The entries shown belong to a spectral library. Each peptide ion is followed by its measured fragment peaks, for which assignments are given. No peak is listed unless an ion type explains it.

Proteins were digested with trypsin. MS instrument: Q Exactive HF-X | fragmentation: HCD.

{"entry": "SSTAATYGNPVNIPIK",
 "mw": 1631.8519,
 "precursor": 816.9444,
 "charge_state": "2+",
 "peaks": [[357.254,100,"y3"],[951.574,57,"y9"],[780.508,45,"y7"],[1215.689,41,"y11"],[1114.639,37,"y10"],[329.150,31,"b4-H2O"],[258.112,30,"b3-H2O"],[147.115,21,"y1"],[1286.731,18,"y12"],[173.095,17,"internal TA"],[400.188,15,"b5-H2O"],[470.340,14,"y4"],[894.553,13,"y8"],[501.236,13,"b6-H2O"],[584.384,12,"y5"],[347.161,12,"b4"],[129.104,11,"y1-H2O"],[418.197,11,"b5"],[211.147,10,"internal IP"],[311.174,9,"internal NPV"],[244.131,9,"internal TAA"],[183.151,9,"internal IP-CO"],[664.305,8,"b7-H2O"],[424.261,7,"internal PVNI"]]}
Probability: 99%

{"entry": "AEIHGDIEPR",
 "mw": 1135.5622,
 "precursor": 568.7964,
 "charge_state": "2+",
 "peaks": [[272.175,100,"y2"],[412.211,99,"y7++"],[686.355,82,"y6"],[110.073,56,"immonium H"],[823.412,41,"y7"],[201.089,31,"b2"],[468.754,27,"y8++"],[514.304,26,"y4"],[451.236,21,"b4"],[865.417,16,"b8"],[251.153,12,"internal IH"],[175.121,12,"y1"],[629.332,11,"y5"],[936.497,11,"y8"],[173.094,11,"a2"],[255.148,11,"y2-NH3"],[623.286,9,"b6"]]}
Probability: 99%

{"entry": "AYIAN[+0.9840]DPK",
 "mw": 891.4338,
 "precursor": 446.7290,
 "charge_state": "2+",
 "peaks": [[244.169,100,"y2"],[207.115,78,"a2"],[136.077,62,"immonium Y"],[658.350,34,"y6"],[545.264,32,"y5"],[235.111,30,"b2"],[129.104,29,"y1-H2O"],[147.115,22,"y1"],[226.158,16,"y2-H2O"],[130.088,10,"y1-NH3"],[185.130,9,"internal IA"],[157.136,7,"internal IA-CO"],[474.222,7,"y4"],[231.063,7,"internal N[+0.9840]D"]]}
Probability: 95%